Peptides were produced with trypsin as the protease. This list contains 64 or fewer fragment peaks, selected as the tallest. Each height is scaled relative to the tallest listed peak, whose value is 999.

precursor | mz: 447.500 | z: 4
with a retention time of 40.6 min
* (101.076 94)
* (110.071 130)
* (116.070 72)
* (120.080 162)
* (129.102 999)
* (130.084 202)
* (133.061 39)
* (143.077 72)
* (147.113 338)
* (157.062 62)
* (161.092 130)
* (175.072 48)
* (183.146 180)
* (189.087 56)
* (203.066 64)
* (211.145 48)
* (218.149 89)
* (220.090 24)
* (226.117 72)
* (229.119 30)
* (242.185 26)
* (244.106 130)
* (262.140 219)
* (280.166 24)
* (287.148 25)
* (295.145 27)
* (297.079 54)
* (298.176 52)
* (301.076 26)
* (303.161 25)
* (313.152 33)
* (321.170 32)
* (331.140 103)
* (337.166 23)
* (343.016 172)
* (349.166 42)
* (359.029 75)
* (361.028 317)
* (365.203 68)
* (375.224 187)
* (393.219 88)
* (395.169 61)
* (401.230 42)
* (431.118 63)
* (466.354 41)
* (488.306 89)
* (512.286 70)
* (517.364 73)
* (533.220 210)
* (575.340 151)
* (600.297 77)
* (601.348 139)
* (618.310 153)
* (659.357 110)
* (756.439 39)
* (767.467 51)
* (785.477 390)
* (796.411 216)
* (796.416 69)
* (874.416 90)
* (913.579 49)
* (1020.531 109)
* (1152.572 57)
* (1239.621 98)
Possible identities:
1) SDKDSLDLKPISLLDK (firm, 99%)
Modifications: none
Chemical formula: C78H135N19O28
Calculated monoisotopic mass: 1785.9724 Da
Matched intensity: 45%
Bonds covered: 9 of 15
Measured neutral mass: 1785.971 Da
Order not fixed by the main ion series: S1-D2, K3-S5, L6-L8, P10-I11
Peak identities:
- 129.10: y1-H2O+
- 785.48: y7+
- 147.11: y1+
- 262.14: y2+
- 533.22: b5+
- 130.08: y1-NH3+
- 375.22: y3+
- 575.34: y5+
- 874.42: b8+
- 488.31: y4+
- 203.07: b2+
- 298.18: PIS internal
- 767.47: y7-H2O+
- 913.58: y8+
- 175.07: a2+
- 313.15: b3-H2O+
- 280.17: PIS-H2O internal
Probable co-eluting peptide: TSDQIHFFFAK, 3+, precursor 447.56. Ions: b2+ 189.09, y2+ 218.15, y4+ 512.29, y5+ 659.36, y6+ 796.42, y10+ 1239.62